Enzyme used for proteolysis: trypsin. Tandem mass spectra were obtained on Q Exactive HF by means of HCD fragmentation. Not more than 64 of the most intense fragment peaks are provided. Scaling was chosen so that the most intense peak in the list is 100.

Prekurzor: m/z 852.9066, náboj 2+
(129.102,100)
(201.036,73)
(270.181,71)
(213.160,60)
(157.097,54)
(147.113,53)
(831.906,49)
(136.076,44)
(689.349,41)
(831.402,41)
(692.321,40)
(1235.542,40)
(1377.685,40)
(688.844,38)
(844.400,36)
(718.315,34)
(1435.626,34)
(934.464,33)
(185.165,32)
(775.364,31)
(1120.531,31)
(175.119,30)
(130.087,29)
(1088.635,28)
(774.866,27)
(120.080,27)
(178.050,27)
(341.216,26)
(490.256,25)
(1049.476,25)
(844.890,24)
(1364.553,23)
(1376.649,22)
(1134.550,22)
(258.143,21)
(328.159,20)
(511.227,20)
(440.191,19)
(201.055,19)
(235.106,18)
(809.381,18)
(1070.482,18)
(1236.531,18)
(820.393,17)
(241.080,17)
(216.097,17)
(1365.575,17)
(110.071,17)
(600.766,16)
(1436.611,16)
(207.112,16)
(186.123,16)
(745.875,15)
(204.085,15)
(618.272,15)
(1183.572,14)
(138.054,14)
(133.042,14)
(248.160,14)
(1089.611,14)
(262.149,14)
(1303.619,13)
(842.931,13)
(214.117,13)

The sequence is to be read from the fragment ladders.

The 2+ precursor ion, m/z 852.9066, has neutral mass 1703.799 Da.

y series, read from the C-terminus, starting from water plus a proton (19.018):
y1 175.119: +156.101 = R
y2 262.149: +87.030 = S
y4 490.256: +228.107 = possibly D + L/I, or E + V, or M + P (order not shown)
y6 692.321: +202.065 = possibly A + M, or D + S (order not shown)
y8 934.464: +242.143 = possibly E + L/I, or K + N (order not shown)
y9 1049.476: +115.012 = D
y10 1120.531: +71.055 = A
y11 1235.542: +115.011 = D
y13 1435.626: +200.084 = possibly A + E (order not shown)
Final y -> MH+: 269.18 = possibly L/I + R (order not shown)

b ladder from the N-terminus, baseline proton = 1.007:
b ion 157.097: +156.090 = possibly R, or G + V (order not shown)
b ion 270.181: +113.084 = L/I
b ion 341.216: +71.035 = A

Across the two ladders, b 341.216 to the complement of y 1235.542: 129.06 = E

Reading, N- to C-terminus: [156.090]LAEDAD[242.143][202.065][228.107]SR (unresolved stretches are given as masses). Leu and Ile weigh the same, so both are written L.

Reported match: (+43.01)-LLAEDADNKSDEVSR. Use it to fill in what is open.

156.090 Da is (+43.01)-L, whose residues add up to 156.090.
242.143 Da is NK, whose residues add up to 242.138.
202.065 Da is SD, whose residues add up to 202.059.
228.107 Da is EV, whose residues add up to 228.111.
Total: 1703.796 Da calculated, 1703.799 Da from the precursor.

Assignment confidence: probable, 85%
Annotated peaks: [(129.102, "a1"), (270.181, "b2"), (157.097, "b1"), (692.321, "y6"), (1235.542, "y11"), (844.400, "prec-NH3 2+"), (718.315, "y13 2+"), (1435.626, "y13"), (934.464, "y8"), (775.364, "y14 2+ 13C"), (1120.531, "y10"), (175.119, "y1"), (774.866, "y14 2+"), (341.216, "b3"), (490.256, "y4"), (1049.476, "y9"), (618.272, "y11 2+"), (262.149, "y2")]